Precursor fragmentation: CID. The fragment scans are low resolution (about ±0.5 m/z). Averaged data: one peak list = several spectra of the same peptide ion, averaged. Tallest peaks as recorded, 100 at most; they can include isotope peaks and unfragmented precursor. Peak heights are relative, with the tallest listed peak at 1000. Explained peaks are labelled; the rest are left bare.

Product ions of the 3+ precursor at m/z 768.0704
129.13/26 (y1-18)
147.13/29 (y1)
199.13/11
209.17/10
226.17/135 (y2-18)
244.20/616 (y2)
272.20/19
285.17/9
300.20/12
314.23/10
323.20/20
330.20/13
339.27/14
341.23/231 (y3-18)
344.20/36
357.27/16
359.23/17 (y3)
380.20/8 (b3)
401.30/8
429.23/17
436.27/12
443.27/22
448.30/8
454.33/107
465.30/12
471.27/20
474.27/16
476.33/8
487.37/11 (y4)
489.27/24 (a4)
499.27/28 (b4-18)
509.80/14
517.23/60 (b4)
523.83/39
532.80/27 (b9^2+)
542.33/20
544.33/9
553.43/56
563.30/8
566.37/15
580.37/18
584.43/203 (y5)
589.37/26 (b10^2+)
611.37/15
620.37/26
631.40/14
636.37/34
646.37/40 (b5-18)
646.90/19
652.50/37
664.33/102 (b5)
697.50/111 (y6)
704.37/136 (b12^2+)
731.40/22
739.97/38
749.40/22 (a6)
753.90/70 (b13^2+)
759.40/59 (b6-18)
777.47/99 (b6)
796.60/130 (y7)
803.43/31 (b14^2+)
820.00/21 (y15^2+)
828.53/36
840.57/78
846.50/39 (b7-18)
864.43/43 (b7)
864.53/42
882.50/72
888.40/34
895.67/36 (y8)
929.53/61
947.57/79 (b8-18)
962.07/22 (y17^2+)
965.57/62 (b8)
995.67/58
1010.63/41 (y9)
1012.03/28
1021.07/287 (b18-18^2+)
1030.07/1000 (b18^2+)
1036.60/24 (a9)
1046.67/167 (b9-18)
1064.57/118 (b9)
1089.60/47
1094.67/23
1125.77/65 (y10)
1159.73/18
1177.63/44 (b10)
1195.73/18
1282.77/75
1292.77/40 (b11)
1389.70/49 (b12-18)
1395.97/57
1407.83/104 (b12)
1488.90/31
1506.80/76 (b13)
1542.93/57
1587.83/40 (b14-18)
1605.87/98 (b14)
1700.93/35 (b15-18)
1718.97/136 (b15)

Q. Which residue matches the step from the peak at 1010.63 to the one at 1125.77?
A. Gap 115.14: aspartate (D), residue mass 115.03.

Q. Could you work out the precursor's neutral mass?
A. 2301.189 Da. Working: subtract the proton mass 1.00728 from the m/z, then multiply by 3.

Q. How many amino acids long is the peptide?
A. Peptide length = 20 residues.

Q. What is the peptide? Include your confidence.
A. ESYHFLSTVIDDVVLPKDPK
Match confidence: 99%

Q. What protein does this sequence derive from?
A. Liver carboxylesterase B-1 (Q63010), residues 313 to 332.